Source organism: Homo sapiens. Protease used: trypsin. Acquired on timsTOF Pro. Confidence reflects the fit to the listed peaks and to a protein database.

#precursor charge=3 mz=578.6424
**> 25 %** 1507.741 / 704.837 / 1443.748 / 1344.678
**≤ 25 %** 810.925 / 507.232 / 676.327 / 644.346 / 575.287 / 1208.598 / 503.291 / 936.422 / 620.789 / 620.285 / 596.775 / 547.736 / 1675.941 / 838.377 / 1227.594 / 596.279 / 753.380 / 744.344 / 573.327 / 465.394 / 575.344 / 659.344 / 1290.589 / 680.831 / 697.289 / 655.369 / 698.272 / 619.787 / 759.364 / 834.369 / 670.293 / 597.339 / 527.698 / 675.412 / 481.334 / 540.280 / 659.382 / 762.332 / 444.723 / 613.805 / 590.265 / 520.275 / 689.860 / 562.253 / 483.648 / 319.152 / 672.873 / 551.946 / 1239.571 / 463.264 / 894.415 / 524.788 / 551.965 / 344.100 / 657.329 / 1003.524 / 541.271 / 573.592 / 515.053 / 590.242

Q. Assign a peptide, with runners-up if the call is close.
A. LIVGLM[+15.9949]RPPAYC[+71.0371]DAK
Reliability: 0.99

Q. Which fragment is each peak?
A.
- y4, 507.232
- y5, 670.293
- y7, 838.377
- y10^2, 619.787
- y11^2, 676.327
- y12^2, 704.837
- y13, 1507.741
- y14^2, 810.925
- y12-CH4SO, 1344.678
- y13-CH4SO, 1443.748
- y10^2 13C, 620.285
- y10^2 13C2, 620.789